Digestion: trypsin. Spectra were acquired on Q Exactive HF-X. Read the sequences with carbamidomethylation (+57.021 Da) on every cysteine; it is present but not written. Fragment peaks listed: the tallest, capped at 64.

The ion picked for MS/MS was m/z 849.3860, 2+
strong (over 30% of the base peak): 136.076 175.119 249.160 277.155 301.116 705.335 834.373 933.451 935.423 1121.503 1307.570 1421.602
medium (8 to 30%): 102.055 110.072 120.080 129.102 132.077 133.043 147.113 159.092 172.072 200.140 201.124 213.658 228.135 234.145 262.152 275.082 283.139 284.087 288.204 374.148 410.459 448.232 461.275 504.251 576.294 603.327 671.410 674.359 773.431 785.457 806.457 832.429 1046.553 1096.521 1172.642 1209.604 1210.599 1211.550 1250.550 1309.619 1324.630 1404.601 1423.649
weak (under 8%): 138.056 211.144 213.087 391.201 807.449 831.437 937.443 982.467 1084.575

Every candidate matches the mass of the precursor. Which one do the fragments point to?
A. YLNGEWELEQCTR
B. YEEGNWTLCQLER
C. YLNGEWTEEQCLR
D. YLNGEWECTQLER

Candidate C. Looking at matched b and y ions, we get 8 for A, 2 for B, 13 for C and 8 for D.

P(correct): 0.99
Peak assignments: y1 at 175.119 | y2 at 288.204 | y3 at 448.232 | y4 at 576.294 | y5 at 705.335 | y6 at 834.373 | y7 at 935.423 | y8 at 1121.503 | y10 at 1307.570 | y11 at 1421.602 | b2 at 277.155 | b3 at 391.201 | b10 at 1250.550 | y11-NH3 at 1404.601 | a2 at 249.160 | NG internal at 172.072 | LN-CO internal at 200.140 | LN internal at 228.135 | NGE internal at 301.116 | Imm-E at 102.055 | Imm-C(cam) at 133.043 | Imm-Y at 136.076 | Imm-W at 159.092